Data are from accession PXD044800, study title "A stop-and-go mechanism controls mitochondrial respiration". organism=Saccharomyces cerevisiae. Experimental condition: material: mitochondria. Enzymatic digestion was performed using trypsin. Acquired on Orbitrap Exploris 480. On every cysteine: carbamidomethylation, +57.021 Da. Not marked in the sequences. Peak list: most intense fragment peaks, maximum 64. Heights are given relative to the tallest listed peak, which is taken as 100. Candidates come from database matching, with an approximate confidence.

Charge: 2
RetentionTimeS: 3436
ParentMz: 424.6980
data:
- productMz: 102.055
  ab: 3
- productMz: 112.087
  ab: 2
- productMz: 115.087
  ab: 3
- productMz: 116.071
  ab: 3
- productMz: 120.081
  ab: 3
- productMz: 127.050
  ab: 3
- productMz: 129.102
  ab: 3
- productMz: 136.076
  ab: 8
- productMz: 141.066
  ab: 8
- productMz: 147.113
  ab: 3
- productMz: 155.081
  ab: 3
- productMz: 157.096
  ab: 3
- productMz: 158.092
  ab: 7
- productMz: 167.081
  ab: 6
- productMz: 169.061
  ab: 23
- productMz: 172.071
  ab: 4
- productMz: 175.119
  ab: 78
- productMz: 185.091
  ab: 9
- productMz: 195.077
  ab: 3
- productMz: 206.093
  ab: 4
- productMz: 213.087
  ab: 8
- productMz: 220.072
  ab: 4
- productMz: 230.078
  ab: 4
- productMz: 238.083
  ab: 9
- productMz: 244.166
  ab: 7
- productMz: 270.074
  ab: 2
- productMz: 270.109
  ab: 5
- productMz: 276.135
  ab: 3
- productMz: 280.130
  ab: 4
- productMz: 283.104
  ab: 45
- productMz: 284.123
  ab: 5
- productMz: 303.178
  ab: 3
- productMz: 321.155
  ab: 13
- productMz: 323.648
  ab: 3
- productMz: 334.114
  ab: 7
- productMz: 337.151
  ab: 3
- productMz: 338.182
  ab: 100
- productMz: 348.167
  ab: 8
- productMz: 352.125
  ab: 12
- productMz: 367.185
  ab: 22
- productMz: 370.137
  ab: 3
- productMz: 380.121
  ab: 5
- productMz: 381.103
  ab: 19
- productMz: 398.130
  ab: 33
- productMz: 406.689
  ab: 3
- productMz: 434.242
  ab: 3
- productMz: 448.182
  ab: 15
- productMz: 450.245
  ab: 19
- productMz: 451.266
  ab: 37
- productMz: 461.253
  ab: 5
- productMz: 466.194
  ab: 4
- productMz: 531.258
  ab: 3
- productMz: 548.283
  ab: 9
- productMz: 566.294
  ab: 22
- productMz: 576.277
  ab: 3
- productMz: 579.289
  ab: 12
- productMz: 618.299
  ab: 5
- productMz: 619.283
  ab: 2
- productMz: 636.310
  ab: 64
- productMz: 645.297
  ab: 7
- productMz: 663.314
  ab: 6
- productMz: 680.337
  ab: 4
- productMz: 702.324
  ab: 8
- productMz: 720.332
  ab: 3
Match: [Glu->pyro-Glu]-EGNDLYR
Probability: 75%
Precursor neutral mass: 847.381 Da
Assigned peaks:
338.182 → y2
175.119 → y1
283.104 → b3
451.266 → y3
398.130 → b4
169.061 → b2
566.294 → y4
381.103 → b4-NH3
321.155 → y2-NH3
548.283 → y4-H2O
136.076 → Y immonium
141.066 → a2
158.092 → y1-NH3
663.314 → y5-NH3
380.121 → b4-H2O
680.337 → y5
172.071 → int. GN
230.078 → int. ND
370.137 → a4
720.332 → y6-NH3
434.242 → y3-NH3
102.055 → E immonium
112.087 → R-NH3 immonium